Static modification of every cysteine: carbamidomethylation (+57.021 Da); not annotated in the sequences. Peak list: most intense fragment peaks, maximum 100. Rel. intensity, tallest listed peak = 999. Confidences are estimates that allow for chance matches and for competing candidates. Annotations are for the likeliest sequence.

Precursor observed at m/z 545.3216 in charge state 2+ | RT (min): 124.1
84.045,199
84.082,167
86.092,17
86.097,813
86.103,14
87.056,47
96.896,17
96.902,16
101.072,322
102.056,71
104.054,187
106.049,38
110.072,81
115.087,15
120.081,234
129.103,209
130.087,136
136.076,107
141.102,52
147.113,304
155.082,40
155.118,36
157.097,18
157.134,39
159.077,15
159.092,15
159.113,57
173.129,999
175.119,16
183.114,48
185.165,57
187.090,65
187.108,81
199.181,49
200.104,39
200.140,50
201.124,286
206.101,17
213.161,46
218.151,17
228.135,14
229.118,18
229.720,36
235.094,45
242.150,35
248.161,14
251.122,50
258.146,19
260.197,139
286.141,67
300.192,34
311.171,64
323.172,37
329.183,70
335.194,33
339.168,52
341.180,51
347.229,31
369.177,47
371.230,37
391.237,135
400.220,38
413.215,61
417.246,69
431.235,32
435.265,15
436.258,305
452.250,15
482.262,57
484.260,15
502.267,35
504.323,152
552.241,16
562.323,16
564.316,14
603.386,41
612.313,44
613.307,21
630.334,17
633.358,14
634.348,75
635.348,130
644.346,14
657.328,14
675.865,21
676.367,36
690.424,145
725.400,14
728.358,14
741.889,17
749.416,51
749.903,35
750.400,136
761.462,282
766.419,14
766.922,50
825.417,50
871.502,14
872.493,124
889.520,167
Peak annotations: Q-NH3 immonium (84.045) | K-NH3 immonium (84.082) | L/I immonium (86.097) | Q immonium (101.072) | M immonium (104.054) | y1-H2O (129.103) | y1-NH3 (130.087) | y1 (147.113) | internal AS (159.077) | internal SV-CO (159.113) | a2 (173.129) | b2-H2O (183.114) | internal VL-CO (185.165) | internal SV (187.108) | internal QA (200.104) | b2 (201.124) | internal VL (213.161) | internal LQ (242.150) | internal ASV (258.146) | y2 (260.197) | internal SVL (300.192) | b3-H2O (311.171) | b3 (329.183) | internal ASVL (371.230) | y3 (391.237) | b4 (400.220) | internal SVLM (431.235) | y8-H2O(2+) (436.258) | y4 (504.323) | y5 (603.386) | y6 (690.424) | y7 (761.462) | y8-H2O (871.502) | y8-NH3 (872.493) | y8 (889.520)
Interpretation: SLQASVLMIK 0.99
Chemical formula: C48H88N12O14S
Calculated monoisotopic mass: 1088.6264 Da
Precursor mass error: +2.1 ppm
Matched intensity: 69%
Backbone bonds with an ion: 8 of 9
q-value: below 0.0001
Source protein: Serine hydrolase-like protein (Serhl, Q9EPB5)
Position in protein: 230-239
Taxon: Mus musculus
Measured neutral mass: 1088.629 Da

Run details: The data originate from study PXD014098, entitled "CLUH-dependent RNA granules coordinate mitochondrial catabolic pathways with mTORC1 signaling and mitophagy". The sample was prepared from Mus musculus. Conditions of this sample: material: primary hepatocytes; genotype: liver-specific Cluh knockout. Digestion was done with trypsin. Mass spectrometer: Q Exactive. Fragmentation method: HCD.